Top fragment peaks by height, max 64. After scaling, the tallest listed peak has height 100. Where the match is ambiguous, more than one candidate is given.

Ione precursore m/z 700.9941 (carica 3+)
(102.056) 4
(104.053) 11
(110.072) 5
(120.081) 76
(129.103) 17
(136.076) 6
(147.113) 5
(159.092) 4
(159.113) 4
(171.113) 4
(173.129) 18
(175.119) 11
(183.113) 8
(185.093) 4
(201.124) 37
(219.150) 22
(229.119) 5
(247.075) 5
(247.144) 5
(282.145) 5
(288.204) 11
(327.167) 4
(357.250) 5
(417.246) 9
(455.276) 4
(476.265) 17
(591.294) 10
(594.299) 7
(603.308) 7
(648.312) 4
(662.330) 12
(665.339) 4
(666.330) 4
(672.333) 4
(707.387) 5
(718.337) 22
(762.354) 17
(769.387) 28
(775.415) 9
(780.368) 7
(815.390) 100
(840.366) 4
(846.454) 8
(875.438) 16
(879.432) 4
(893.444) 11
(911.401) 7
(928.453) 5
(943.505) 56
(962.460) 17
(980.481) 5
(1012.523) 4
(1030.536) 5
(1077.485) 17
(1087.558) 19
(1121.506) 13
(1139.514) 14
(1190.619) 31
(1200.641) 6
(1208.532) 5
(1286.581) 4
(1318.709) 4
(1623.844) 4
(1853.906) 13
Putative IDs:
* EVAAGHTNIMDFPS(fo)ADEIR [90%]
Mods: formylation on S14
Elemental formula: C89H137N25O32S
Theoretical neutral mass: 2099.9582 Da
Source protein: Kinesin-like protein (Tb10.61.1750, Q388B7)
Protein positions: 503-521
Protein's organism: Trypanosoma brucei
Measured neutral mass: 2099.960 Da
Matched peaks:
- a1, 102.056
- imm. M, 104.053
- imm. H, 110.072
- imm. F, 120.081
- internal-VA, 171.113
- y1, 175.119
- a2, 201.124
- b2, 229.119
- internal-MD, 247.075
- b3-H2O, 282.145
- y2, 288.204
- y3, 417.246
- y5, 603.308
- b7-H2O, 648.312
- y6, 718.337
- b8-H2O, 762.354
- b8, 780.368
- y7, 815.390
- b9-H2O, 875.438
- b9, 893.444
- y8, 962.460
- y9, 1077.485
- b11-H2O, 1121.506
- b11, 1139.514
- y10, 1208.532
- b12, 1286.581

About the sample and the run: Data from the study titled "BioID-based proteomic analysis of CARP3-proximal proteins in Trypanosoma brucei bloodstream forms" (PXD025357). The sample was prepared from Trypanosoma brucei. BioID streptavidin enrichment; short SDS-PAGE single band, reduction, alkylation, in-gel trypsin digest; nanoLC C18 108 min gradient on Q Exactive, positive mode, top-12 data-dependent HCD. Recorded for this sample: material: cells; time: bloodstream form. The digestion used trypsin. Data acquired on Q Exactive. Processing: isotope clusters collapsed and converted to charge 1; other peaks left as measured.